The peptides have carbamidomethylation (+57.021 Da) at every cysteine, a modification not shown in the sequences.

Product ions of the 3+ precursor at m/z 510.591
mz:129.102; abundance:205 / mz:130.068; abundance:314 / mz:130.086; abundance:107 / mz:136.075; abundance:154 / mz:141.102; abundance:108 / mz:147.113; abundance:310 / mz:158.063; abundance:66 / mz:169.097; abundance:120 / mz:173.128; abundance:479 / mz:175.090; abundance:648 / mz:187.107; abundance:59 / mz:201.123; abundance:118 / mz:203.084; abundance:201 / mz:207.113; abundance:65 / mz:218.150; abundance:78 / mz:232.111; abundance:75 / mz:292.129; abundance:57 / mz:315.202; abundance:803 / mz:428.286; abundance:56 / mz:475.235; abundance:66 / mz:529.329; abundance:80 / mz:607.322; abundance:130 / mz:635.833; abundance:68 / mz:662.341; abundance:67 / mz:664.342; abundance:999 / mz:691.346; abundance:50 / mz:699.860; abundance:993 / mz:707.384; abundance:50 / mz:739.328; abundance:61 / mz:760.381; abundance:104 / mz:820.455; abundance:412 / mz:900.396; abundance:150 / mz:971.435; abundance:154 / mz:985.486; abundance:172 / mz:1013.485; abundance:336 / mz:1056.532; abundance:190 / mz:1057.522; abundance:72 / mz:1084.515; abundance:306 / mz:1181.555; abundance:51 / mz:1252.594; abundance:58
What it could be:
* MAGGPTRMEGNLPAK (confidence 99%)
PTMs: none
Chemical formula: C63H108N20O20S2
Calculated monoisotopic mass: 1528.7490 Da
Bond coverage: 8 of 14
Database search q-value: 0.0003
Taxon: Mus musculus
Precursor neutral mass: 1528.751 Da
Order not shown by the fragments: P5-N11
Assignments: y1 = 147.113, y2 = 218.150, y3 = 315.202, y4 = 428.286, y11 2+ = 607.322, y12 2+ = 635.833, y13 2+ = 664.342, y14 2+ = 699.860, b2 = 203.084, y1-H2O = 129.102, y1-NH3 = 130.086, y2-NH3 = 201.123, y14-NH3 2+ = 691.346, a2 = 175.090, a3 = 232.111, int(PA-CO) = 141.102, int(PA) = 169.097

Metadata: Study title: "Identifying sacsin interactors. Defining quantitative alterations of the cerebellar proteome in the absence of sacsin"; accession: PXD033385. The study's record names Homo sapiens and Mus musculus. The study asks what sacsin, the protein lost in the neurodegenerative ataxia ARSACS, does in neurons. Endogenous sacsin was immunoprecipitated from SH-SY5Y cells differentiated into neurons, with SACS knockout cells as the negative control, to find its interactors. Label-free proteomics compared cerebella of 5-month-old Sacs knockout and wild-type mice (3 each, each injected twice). Protease: trypsin. Fragmentation used: HCD.